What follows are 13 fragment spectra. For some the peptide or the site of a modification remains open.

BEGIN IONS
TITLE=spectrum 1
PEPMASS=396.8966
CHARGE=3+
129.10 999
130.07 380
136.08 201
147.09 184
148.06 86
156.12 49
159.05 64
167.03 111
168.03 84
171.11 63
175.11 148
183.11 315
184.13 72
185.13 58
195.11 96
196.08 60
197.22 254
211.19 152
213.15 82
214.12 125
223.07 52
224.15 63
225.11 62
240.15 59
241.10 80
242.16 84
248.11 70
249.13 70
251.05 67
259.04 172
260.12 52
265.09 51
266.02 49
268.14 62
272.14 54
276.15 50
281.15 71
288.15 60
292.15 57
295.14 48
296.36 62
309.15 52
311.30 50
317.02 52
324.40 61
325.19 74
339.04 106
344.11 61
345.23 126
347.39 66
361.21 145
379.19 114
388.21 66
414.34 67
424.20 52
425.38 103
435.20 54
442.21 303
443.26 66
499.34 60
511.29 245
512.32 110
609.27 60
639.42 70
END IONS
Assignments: 129.10 is y1-H2O+ | 147.09 is y1+ | 214.12 is a2+ or y6-H3PO4+++ | 224.15 is b2-H2O+ | 242.16 is b2+ | 248.11 is y2+ | 345.23 is y3+ | 425.38 is y8-H3PO4++ | 511.29 is y5-H3PO4+ | 609.27 is y5+ | 639.42 is y6-H3PO4+
Proposed peptides: {"KIPLKPS[+79.9663]PTK": 0.98}
Modifications: phosphorylation on S7
Formula: C52H94N13O16P
Bond coverage: 5 of 9
Precursor neutral mass: 1187.668 Da

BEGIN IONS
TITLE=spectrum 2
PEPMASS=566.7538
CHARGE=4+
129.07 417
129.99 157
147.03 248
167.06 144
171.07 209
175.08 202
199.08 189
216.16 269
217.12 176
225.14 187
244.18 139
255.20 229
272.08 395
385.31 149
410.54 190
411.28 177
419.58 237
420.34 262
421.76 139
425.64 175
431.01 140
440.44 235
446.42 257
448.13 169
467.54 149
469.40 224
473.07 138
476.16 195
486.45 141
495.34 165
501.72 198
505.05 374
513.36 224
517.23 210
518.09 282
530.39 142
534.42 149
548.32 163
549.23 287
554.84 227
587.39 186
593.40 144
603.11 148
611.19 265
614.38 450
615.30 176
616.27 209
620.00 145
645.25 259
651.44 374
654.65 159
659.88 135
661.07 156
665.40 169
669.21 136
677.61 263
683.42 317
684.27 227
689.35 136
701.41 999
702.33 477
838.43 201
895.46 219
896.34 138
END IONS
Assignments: 175.08 is y1+ | 199.08 is b2-NH3+ | 216.16 is b2+ | 255.20 is y2-NH3+ | 272.08 is y2+ | 385.31 is y3+ | 495.34 is y4-H2O+ | 505.05 is y9++ | 513.36 is y4+ | 614.38 is y5+ | 615.30 is y5+ iso1 | 654.65 is y12++ | 683.42 is y6-H2O+ | 701.41 is y6+ | 702.33 is y6+ iso1 | 838.43 is y7+ | 895.46 is y8+ | 896.34 is y8+ iso1
Proposed peptides: {"TNS[+79.9663]SDSERSPDLGHSTQIPR": 0.40, "TNSS[+79.9663]DSERSPDLGHSTQIPR": 0.40, "TNSSDSERS[+79.9663]PDLGHSTQIPR": 0.15}
Precursor neutral mass: 2262.986 Da

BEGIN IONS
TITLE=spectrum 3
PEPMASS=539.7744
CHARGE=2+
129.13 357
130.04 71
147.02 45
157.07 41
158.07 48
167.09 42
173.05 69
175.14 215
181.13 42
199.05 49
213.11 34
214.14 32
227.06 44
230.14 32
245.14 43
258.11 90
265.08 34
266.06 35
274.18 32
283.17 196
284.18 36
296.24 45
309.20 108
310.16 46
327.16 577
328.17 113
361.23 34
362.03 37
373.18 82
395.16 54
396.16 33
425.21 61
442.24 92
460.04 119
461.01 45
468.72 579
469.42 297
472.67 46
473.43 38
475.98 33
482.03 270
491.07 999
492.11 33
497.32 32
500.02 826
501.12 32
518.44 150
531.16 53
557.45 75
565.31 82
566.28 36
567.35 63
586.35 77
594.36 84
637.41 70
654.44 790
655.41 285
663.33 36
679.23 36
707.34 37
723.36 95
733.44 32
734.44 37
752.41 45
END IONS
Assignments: 129.13 is a1+ | 158.07 is y1-NH3+ | 175.14 is y1+ | 230.14 is a2+ | 258.11 is b2+ | 274.18 is y2+ | 327.16 is b3-H3PO4+ | 361.23 is y3+ | 425.21 is b3+ | 442.24 is y4-H2O+ | 491.07 is prec-H3PO4++ | 557.45 is y5+ | 637.41 is y6-NH3+ | 654.44 is y6+ | 655.41 is y6+ iso1 | 707.34 is b7-H3PO4+ | 723.36 is y7-H3PO4+
Proposed peptides: {"RTS[+79.9663]PPVSVR": 0.99}
Modifications: phosphorylation on S3
Formula: C42H76N15O16P
Bond coverage: 6 of 8
Precursor neutral mass: 1077.534 Da

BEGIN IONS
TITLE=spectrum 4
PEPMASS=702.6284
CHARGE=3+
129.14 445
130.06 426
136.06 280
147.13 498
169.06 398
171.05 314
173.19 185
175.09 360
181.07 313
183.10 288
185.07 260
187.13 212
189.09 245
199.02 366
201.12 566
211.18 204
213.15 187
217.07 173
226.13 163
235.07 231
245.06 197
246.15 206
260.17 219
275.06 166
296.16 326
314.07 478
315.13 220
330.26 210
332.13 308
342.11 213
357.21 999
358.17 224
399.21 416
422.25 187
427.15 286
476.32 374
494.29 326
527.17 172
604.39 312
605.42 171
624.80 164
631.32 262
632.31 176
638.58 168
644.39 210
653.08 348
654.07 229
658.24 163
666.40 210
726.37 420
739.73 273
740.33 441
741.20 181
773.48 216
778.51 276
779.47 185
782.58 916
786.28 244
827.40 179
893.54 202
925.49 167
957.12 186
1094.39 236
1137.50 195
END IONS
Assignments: 129.14 is y1-H2O+ | 147.13 is y1+ | 189.09 is a2+ | 217.07 is b2+ | 260.17 is y2+ | 314.07 is b3-H2O+ | 332.13 is b3+ | 357.21 is y3+ | 358.17 is y3+ iso1 | 427.15 is b4-H2O+ | 476.32 is y4-H2O+ or b8-H2O++ | 494.29 is y4+ | 631.32 is y5+ | 778.51 is y6+ | 782.58 is y13-H3PO4++ | 893.54 is y7+ | 1137.50 is y9+
Proposed peptides: {"ESDILS[+79.9663]DEDEDFHHPLK": 0.95}
Modifications: phosphorylation on S6
Formula: C87H129N22O37P
Bond coverage: 10 of 16
Precursor neutral mass: 2104.863 Da

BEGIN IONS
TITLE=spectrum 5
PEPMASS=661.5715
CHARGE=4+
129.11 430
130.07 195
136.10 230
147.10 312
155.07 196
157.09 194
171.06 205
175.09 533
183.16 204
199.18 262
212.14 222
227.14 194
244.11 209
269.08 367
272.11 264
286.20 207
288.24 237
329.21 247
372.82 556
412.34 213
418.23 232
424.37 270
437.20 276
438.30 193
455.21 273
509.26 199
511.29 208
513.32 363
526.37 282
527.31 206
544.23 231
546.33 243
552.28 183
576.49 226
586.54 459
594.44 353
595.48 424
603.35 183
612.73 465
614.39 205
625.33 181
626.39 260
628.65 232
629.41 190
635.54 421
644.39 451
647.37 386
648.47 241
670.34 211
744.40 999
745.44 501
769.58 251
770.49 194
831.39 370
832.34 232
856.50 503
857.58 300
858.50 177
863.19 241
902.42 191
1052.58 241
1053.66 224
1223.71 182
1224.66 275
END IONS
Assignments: 157.09 is y1-H2O+ | 175.09 is y1+ | 269.08 is b2-NH3+ | 286.20 is b2+ | 288.24 is y2+ | 372.82 is y6++ | 509.26 is y9++ | 511.29 is b4+ | 544.23 is b9++ | 546.33 is y4+ | 594.44 is b5-H3PO4+ | 595.48 is b11-H3PO4++ | 635.54 is b11-H2O++ | 644.39 is b11++ | 647.37 is y5+ | 744.40 is y6+ | 745.44 is y6+ iso1 | 831.39 is y7+ | 832.34 is y7+ iso1 | 902.42 is y8+
Proposed peptides: {"ERPKT[+79.9663]PPSNLSPIEDASPTEELR": 0.65, "ERPKTPPS[+79.9663]NLSPIEDASPTEELR": 0.25, "ERPKTPPSNLS[+79.9663]PIEDASPTEELR": 0.05}
Precursor neutral mass: 2642.257 Da

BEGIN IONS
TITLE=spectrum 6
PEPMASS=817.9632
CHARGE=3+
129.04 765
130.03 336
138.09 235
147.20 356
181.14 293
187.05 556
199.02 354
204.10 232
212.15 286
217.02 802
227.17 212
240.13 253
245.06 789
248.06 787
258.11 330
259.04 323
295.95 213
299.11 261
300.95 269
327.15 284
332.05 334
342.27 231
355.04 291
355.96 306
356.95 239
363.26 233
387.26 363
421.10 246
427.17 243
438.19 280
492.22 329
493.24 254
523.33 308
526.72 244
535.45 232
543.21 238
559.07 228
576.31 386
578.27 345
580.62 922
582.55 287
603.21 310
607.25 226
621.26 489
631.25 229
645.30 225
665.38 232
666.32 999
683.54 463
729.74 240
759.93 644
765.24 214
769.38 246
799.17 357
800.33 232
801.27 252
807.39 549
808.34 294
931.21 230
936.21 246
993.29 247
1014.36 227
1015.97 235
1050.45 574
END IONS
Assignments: nothing assigned
Proposed peptides: none found
Precursor neutral mass: 2450.868 Da

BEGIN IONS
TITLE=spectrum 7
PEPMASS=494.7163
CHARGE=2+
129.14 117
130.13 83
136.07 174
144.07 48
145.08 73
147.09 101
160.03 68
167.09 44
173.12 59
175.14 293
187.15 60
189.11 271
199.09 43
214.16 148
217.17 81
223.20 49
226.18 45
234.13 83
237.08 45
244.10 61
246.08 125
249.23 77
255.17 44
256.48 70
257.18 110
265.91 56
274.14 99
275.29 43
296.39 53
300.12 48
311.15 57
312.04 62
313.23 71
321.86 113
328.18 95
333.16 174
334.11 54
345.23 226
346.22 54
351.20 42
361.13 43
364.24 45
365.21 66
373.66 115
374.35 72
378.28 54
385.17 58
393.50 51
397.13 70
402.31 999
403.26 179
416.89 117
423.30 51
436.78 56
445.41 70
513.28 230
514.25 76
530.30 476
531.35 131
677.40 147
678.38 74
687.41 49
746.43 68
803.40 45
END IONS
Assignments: 145.08 is b2+ | 175.14 is y1+ | 274.14 is b3-H2O+ | 361.13 is b4-H3PO4+ | 402.31 is y3+ | 403.26 is y3+ iso1 | 513.28 is y4-NH3+ | 514.25 is y4-NH3+ iso1 | 530.30 is y4+ | 531.35 is y4+ iso1 | 746.43 is y6-H3PO4+
Proposed peptides: {"GSFS[+79.9663]QINR": 0.90}
Modifications: phosphorylation on S4
Formula: C38H62N13O16P
Bond coverage: 4 of 7
Precursor neutral mass: 987.418 Da

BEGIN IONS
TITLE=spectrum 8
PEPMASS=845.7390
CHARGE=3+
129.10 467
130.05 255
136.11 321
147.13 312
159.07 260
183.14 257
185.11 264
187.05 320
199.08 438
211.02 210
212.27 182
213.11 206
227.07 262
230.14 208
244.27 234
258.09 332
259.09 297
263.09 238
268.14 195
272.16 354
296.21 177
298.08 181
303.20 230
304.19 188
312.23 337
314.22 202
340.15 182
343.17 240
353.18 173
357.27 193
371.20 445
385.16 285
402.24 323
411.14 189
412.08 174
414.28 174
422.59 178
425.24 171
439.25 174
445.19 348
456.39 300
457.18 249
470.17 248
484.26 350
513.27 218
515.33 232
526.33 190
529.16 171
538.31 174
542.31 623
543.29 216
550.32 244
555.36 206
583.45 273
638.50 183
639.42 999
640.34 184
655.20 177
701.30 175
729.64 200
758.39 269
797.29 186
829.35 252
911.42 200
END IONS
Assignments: nothing assigned
Proposed peptides: unidentified
Precursor neutral mass: 2534.195 Da

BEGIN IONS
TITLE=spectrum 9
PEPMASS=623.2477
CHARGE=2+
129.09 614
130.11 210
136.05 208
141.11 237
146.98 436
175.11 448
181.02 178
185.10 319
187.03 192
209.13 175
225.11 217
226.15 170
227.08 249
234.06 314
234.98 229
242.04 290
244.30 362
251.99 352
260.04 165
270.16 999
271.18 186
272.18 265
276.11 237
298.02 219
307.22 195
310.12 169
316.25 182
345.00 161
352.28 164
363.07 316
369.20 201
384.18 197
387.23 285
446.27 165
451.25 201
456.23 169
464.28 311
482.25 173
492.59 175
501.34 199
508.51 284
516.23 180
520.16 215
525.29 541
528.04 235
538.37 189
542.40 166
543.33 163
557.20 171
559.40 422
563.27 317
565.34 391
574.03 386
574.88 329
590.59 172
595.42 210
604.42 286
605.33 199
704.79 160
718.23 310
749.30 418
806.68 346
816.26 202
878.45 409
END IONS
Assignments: 129.09 is y1-H2O+ | 141.11 is b2-H3PO4+ | 146.98 is y1+ | 234.06 is y2+ | 270.16 is b3-H3PO4+ | 363.07 is y3+ | 456.23 is b5-H3PO4+ | 464.28 is y4+ | 563.27 is y5+ | 574.03 is prec-H3PO4++ | 749.30 is y7+ | 878.45 is y8+
Proposed peptides: {"S[+79.9663]AEEGEVTESK": 0.99}
Modifications: phosphorylation on S1
Formula: C46H77N12O26P
Bond coverage: 7 of 10
Precursor neutral mass: 1244.481 Da

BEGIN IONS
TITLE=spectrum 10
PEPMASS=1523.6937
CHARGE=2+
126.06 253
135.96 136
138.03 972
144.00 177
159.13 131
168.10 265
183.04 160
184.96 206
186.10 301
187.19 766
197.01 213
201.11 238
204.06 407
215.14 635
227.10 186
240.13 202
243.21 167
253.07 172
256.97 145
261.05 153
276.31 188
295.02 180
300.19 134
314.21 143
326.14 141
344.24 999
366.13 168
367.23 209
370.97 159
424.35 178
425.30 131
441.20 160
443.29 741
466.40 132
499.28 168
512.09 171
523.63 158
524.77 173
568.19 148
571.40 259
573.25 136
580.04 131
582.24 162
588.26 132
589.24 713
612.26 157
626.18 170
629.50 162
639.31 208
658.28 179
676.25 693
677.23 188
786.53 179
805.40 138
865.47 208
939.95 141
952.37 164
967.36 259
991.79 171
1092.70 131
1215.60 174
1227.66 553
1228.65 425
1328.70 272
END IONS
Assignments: nothing assigned
Proposed peptides: no reliable match
Precursor neutral mass: 3045.373 Da

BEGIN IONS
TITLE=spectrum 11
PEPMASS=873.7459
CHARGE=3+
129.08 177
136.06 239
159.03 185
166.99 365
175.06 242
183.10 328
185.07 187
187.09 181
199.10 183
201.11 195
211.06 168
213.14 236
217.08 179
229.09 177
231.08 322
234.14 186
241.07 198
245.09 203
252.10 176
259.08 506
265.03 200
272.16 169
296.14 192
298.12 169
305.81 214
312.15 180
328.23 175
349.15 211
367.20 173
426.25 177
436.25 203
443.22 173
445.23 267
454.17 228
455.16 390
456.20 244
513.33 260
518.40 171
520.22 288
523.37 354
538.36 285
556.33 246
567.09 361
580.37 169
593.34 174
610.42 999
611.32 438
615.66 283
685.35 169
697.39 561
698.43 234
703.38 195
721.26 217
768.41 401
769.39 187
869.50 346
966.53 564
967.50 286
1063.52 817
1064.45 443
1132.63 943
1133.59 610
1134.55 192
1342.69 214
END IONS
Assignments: 175.06 is y1+ | 231.08 is a2+ | 241.07 is b2-H2O+ | 259.08 is b2+ | 272.16 is y2+ | 305.81 is y6++ | 445.23 is a4+ | 455.16 is b4-H2O+ | 513.33 is y5+ | 518.40 is y11-H3PO4++ | 556.33 is b5-H2O+ | 567.09 is y12-H3PO4++ or y11++ | 593.34 is y6-NH3+ | 610.42 is y6+ | 611.32 is y6+ iso1 | 615.66 is y12++ | 697.39 is y7+ | 698.43 is y7+ iso1 | 703.38 is b6-H2O+ | 721.26 is b6+ or y14++ | 768.41 is y8+ | 769.39 is y8+ iso1 | 869.50 is y9+ | 966.53 is y10+ | 967.50 is y10+ iso1 | 1342.69 is y14-H3PO4+
Proposed peptides: {"EEITTFIDETPLPS[+79.9663]PTASPGPSPR": 0.98}
Modifications: phosphorylation on S14
Formula: C112H176N27O43P
Bond coverage: 10 of 23
Precursor neutral mass: 2618.216 Da

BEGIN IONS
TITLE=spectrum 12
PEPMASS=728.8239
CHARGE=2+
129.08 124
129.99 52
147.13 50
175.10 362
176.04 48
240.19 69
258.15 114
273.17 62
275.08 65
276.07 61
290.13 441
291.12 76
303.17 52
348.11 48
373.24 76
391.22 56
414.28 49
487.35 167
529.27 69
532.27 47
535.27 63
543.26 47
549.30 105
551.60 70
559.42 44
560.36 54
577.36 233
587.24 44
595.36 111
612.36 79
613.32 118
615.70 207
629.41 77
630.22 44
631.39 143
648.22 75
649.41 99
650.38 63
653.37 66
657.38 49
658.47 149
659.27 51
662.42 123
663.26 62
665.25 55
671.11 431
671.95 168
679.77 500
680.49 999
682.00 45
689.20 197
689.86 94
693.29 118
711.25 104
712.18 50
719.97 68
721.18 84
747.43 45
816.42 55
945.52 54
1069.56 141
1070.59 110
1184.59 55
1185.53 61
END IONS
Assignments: 175.10 is y1+ | 240.19 is b2-H2O+ | 258.15 is b2+ | 273.17 is y2-NH3+ | 290.13 is y2+ | 414.28 is b3+ | 532.27 is y5-NH3+ | 535.27 is b10-H3PO4++ | 543.26 is b4+ | 549.30 is y5+ | 612.36 is b5-H3PO4+ | 631.39 is y6-NH3+ | 648.22 is y6+ | 679.77 is prec-H3PO4++ | 693.29 is b5-NH3+ | 711.25 is b6-H3PO4+ | 712.18 is b6-H3PO4+ iso1 | 719.97 is prec-H2O++ | 747.43 is y7+ | 816.42 is y8-H3PO4+ | 945.52 is y9-H3PO4+ | 1069.56 is b10-H3PO4+ | 1070.59 is b10-H3PO4+ iso1 | 1184.59 is b11-H3PO4+
Proposed peptides: {"EKRES[+79.9663]VVSGDDR": 0.99}
Modifications: phosphorylation on S5
Formula: C54H94N19O26P
Bond coverage: 8 of 11
Precursor neutral mass: 1455.633 Da

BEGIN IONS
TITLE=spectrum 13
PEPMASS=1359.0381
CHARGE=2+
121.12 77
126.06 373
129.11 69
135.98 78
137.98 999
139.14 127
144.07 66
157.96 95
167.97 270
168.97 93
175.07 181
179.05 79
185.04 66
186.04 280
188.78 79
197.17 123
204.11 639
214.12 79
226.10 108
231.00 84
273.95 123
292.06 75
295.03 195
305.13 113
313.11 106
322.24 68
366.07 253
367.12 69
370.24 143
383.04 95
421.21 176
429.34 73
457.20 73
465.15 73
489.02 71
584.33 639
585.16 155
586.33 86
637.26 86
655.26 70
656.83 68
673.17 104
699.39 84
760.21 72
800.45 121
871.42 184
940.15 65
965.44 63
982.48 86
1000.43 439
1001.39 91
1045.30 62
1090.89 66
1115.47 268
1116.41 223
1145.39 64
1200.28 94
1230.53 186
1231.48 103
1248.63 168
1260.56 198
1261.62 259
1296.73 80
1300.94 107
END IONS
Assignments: 135.98 is immonium Y | 175.07 is y1+ | 185.04 is b2+ | 295.03 is b3-H2O+ | 305.13 is y2-NH3+ | 313.11 is b3+ | 322.24 is y2+ | 370.24 is b4+ | 421.21 is y3+ | 429.34 is a5+ | 457.20 is b5+ | 584.33 is y4+ | 585.16 is y4+ iso1 | 655.26 is b7-H2O+ | 673.17 is b7+ | 699.39 is y5+ | 760.21 is b8+ | 800.45 is y6+ | 871.42 is y7+ | 982.48 is y8-H2O+ | 1000.43 is y8+ | 1001.39 is y8+ iso1 | 1115.47 is y9+ or b11+ | 1230.53 is y10+ | 1231.48 is y10+ iso1 | 1260.56 is b13-H3PO4+
Proposed peptides: {"SPQGSSESTSS[+79.9663]DKEDDEATDYVFR": 0.45, "SPQGSSESTS[+79.9663]SDKEDDEATDYVFR": 0.25, "SPQGSSEST[+79.9663]SSDKEDDEATDYVFR": 0.20, "SPQGSSES[+79.9663]TSSDKEDDEATDYVFR": 0.05}
Precursor neutral mass: 2716.062 Da

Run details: Derived from Mus musculus. Instrument used: Orbitrap Fusion Lumos. Fragment tolerance: 0.5 m/z.